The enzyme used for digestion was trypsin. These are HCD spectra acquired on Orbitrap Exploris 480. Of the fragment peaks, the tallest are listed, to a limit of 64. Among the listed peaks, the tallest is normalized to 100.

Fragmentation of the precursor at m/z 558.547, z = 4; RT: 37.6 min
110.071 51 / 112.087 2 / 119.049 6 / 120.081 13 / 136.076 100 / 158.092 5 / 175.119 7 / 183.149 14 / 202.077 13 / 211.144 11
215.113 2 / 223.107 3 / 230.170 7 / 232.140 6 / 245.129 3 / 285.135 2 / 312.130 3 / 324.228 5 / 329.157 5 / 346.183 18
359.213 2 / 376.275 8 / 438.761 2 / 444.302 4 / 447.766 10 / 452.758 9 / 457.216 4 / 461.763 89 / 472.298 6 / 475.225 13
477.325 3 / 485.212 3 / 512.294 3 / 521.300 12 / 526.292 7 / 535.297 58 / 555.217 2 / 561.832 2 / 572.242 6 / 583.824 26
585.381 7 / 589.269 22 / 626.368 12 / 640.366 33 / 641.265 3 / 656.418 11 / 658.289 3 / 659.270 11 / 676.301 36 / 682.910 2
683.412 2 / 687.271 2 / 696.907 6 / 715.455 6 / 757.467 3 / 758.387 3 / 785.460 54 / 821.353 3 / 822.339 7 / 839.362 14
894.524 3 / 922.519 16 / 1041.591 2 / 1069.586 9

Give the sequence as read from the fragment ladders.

The precursor at m/z 558.547 with charge 4+ has a neutral mass of 2230.159 Da.

Beginning at water plus a proton (19.018), read the y ions from the C-terminus:
y1 175.119: +156.101 = R
y2 232.140: +57.021 = G
y3 346.183: +114.043 = N
y4 475.225: +129.042 = E
y5 589.269: +114.044 = N
y6 676.301: +87.032 = S
y7 839.362: +163.061 = Y
Going from the last y ion to the whole peptide (MH+): 1391.80 = residues left unassigned

b series (read from the N-terminus; start 1.007, a proton):
b1 359.213: +358.206 = E with the terminal +229.16
b2 472.298: +113.085 = L/I
b3 585.381: +113.083 = L/I
b4 656.418: +71.037 = A
b5 785.460: +129.042 = E
b6 922.519: +137.059 = H
b7 1069.586: +147.067 = F

Given the precursor mass, the b ion at 1069.586 and the y ion at 839.362 break bonds that are 323.23 apart: residues left unassigned

Sequence with mass gaps: [+229.1629]-ELLAEHF(323.23 Da)YSNENGR. L = Leu or Ile.

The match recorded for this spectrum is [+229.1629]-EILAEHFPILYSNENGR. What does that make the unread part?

323.23: PIL, 323.221 by calculation
The whole peptide comes to 2230.159 Da, against 2230.159 measured.

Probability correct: 99%
What each peak is: immonium H (110.071) | immonium R-NH3 (112.087) | immonium F (120.081) | immonium Y (136.076) | y1-NH3 (158.092) | y1 (175.119) | internal PI-CO (183.149) | internal PI (211.144) | y2-NH3 (215.113) | intact tag (230.170) | y2 (232.140) | internal FP (245.129) | internal HF (285.135) | internal PIL (324.228) | y3-NH3 (329.157) | y3 (346.183) | b1 (359.213) | a2 (444.302) | b6-H2O 2+ (452.758) | y4-H2O (457.216) | b6 2+ (461.763) | b2 (472.298) | y4 (475.225) | internal AEHF (485.212) | b7-H2O 2+ (526.292) | b7 2+ (535.297) | y5-NH3 (572.242) | b8 2+ (583.824) | b3 (585.381) | y5 (589.269) | b9 2+ (640.366) | b4 (656.418) | y6-H2O (658.289) | y6-NH3 (659.270) | y6 (676.301) | b10 2+ (696.907) | a5 (757.467) | b5 (785.460) | y7-H2O (821.353) | y7-NH3 (822.339) | y7 (839.362) | a6 (894.524) | b6 (922.519) | a7 (1041.591) | b7 (1069.586)